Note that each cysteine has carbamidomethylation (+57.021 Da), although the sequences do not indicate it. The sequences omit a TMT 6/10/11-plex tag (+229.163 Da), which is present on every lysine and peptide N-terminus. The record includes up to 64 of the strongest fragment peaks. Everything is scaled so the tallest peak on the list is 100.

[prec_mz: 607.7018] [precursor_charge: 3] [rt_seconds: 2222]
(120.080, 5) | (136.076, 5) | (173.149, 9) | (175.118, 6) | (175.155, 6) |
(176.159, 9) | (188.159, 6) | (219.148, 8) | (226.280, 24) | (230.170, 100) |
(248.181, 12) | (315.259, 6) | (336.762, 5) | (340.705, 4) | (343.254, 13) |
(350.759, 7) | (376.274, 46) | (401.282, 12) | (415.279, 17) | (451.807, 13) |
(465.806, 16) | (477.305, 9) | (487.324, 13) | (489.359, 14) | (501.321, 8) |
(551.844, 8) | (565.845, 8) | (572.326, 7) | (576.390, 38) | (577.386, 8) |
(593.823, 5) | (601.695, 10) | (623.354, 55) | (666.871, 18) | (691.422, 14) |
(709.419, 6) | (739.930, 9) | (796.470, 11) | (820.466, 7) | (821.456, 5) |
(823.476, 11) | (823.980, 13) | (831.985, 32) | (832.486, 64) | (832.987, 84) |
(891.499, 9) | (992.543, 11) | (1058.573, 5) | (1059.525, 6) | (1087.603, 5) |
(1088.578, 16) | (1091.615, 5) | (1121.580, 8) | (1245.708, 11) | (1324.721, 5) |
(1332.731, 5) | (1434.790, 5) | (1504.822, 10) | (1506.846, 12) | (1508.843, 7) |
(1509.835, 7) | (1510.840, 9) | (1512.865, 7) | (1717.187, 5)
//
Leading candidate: LKETAEN(+0.98)SLK, 99%
Precursor mass error: -1.5 ppm
Share of listed intensity explained: 46%
Backbone bonds with an ion: 9 of 9
Protein: Heat shock protein 105 kDa (HSPH1, Q92598)
Location: 125-134
Species: Homo sapiens
Precursor neutral mass: 1820.084 Da
Fragment ions: 230.170 cleaved tag; 315.259 a1; 343.254 b1; 350.759 b2²⁺; 376.274 y1; 415.279 b3²⁺; 465.806 b4²⁺; 489.359 y2; 501.321 b5²⁺; 565.845 b6²⁺; 576.390 y3; 601.695 prec-H2O³⁺; 623.354 b7²⁺; 666.871 b8²⁺; 691.422 y4; 739.930 y9²⁺; 820.466 y5; 891.499 y6; 992.543 y7; 1121.580 y8; 1245.708 b7; 1332.731 b8

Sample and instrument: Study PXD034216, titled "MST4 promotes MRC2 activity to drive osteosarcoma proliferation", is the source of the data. The sample originates from Homo sapiens. The sample: strain: SaOS-2; material: osteosarcoma cells; tmt mix: MST4 overexpression and empty vector control, three replicates each. Digestion protease: trypsin. Acquisition: HCD on Orbitrap Fusion.